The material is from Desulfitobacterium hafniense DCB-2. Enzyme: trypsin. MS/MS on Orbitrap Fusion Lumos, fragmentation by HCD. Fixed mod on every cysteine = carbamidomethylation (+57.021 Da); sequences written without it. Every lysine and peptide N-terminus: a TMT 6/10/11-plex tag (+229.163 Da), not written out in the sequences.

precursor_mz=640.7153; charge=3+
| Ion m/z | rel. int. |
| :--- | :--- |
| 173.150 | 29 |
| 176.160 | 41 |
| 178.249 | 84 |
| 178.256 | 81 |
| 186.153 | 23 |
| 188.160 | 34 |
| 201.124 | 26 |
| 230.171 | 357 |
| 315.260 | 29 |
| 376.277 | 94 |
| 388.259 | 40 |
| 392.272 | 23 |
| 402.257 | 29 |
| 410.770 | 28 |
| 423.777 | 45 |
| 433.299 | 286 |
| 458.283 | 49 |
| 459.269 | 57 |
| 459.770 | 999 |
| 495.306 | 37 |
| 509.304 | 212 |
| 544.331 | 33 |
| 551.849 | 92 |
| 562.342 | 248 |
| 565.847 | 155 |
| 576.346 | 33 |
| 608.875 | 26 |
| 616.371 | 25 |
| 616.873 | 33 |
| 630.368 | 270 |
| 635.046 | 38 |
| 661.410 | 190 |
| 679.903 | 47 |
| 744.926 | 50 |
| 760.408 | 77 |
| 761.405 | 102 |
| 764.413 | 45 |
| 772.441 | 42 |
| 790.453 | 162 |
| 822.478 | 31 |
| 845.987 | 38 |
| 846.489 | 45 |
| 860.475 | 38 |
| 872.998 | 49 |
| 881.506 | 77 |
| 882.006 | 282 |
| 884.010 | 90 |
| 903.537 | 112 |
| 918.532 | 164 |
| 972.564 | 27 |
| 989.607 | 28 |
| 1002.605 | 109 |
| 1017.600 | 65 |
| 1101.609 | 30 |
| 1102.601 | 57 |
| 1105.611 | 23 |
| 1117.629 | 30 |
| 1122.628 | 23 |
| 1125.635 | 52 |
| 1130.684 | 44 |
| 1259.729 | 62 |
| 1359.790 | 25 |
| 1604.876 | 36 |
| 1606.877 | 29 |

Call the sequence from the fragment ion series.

Precursor record: m/z 640.7153 | charge 3+ | neutral mass 1919.124 Da.

y ladder (C-terminus first), start = water + proton (19.018):
y1 376.277: +357.259 = K(+229.16)
y2 433.299: +57.022 = G
y3 562.342: +129.043 = E
y4 661.410: +99.068 = V
y5 790.453: +129.043 = E
y6 903.537: +113.084 = L/I
y7 1002.605: +99.068 = V
y8 1117.629: +115.024 = D
From the last y ion up to MH+: 802.50 = residues not identified by this step

b fragments, read from the N-terminus, starting with one proton (1.007):
b 918.532: +917.525 = residues not identified by this step
b 1017.600: +99.068 = V
b 1130.684: +113.084 = L/I
b 1259.729: +129.045 = E

What the steps support is <gap 802.50>DVLEVEGK; they leave the rest open. I and L are not distinguished.

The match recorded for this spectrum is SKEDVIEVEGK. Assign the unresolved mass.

802.50: (tmt)-SK(tmt)E, 802.495 by calculation
The whole peptide comes to 1919.118 Da, against 1919.124 measured.

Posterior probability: 99%
Assignments: 230.171 cleaved tag, 376.277 y1, 402.257 b3(2+), 433.299 y2, 459.770 b4(2+), 509.304 b5(2+), 544.331 y3-18, 562.342 y3, 565.847 b6(2+), 630.368 b7(2+), 635.046 p-17(3+), 661.410 y4, 679.903 b8(2+), 772.441 y5-18, 790.453 y5, 903.537 y6, 918.532 b4, 989.607 a5, 1002.605 y7, 1017.600 b5, 1117.629 y8, 1130.684 b6, 1259.729 b7